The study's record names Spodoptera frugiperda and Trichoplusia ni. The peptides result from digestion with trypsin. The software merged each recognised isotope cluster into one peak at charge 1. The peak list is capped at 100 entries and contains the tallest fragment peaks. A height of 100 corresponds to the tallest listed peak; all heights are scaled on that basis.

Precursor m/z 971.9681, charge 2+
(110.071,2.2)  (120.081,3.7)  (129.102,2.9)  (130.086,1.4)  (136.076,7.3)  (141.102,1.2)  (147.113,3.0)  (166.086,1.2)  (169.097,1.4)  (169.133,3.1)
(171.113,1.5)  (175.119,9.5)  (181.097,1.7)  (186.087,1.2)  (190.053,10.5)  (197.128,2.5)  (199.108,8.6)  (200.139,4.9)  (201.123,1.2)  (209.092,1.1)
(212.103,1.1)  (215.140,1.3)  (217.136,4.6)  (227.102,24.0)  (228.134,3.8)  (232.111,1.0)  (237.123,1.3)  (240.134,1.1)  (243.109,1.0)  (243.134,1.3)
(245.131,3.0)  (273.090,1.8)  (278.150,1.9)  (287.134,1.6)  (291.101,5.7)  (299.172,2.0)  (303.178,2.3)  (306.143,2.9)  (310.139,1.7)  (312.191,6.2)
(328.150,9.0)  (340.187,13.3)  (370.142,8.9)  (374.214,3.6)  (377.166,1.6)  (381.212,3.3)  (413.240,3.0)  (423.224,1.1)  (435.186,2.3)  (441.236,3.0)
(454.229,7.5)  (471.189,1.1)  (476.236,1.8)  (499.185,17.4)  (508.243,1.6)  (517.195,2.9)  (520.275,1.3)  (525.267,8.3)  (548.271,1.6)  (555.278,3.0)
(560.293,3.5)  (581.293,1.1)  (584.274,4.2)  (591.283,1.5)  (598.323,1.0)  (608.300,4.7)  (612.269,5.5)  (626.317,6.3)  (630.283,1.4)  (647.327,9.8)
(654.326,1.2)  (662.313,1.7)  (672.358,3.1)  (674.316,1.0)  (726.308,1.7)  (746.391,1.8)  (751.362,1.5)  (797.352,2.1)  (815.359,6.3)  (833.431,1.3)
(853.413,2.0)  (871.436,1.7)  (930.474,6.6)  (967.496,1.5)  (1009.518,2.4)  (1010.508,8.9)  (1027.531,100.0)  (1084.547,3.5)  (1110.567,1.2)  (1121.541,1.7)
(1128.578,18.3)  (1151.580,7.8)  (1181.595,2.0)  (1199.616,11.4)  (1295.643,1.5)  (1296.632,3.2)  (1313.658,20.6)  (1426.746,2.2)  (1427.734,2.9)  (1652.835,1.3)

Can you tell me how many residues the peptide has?
The peptide is 17 residues long.

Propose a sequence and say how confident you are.
[+42.0106]-M[+15.9949]TPEINATPPSVSWAQR (near certain, 99%)

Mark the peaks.
171.113 TP-CO internal; 175.119 y1; 181.097 TP-H2O internal; 186.087 NA internal; 190.053 b1; 199.108 TP internal; 200.139 IN-CO internal; 215.140 EI-CO internal; 227.102 b2-CH4SO; 228.134 IN internal; 243.134 EI internal; 273.090 b2-H2O; 287.134 NAT internal; 291.101 b2; 299.172 INA internal; 303.178 y2; 310.139 TPE-H2O internal; 328.150 TPE internal; 340.187 PEI internal; 370.142 b3-H2O; 374.214 y3; 381.212 PPSV internal; 441.236 TPEI internal; 454.229 PEIN internal; 499.185 b4-H2O; 517.195 b4; 525.267 PEINA internal; 560.293 y4; 612.269 b5-H2O; 626.317 PEINAT internal; 630.283 b5; 647.327 y5; 654.326 PPSVSW internal; 726.308 b6-H2O; 746.391 y6; 751.362 b7-CH4SO; 797.352 b7-H2O; 815.359 b7; 833.431 y7; 930.474 y8; 1009.518 y9-H2O; 1010.508 y9-NH3; 1027.531 y9; 1110.567 y10-H2O; 1128.578 y10; 1181.595 y11-H2O; 1199.616 y11; 1295.643 y12-H2O; 1313.658 y12; 1426.746 y13; 1652.835 y15

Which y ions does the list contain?
y1, y2, y3, y4, y5, y6, y7, y8, y9, y10, y11, y12, y13 and y15.

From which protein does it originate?
SFRICE_001145 (SFRICE_001145, A0A2H1WYE5, Spodoptera frugiperda), residues 5 to 21; it is shared, with other genes numbering 1.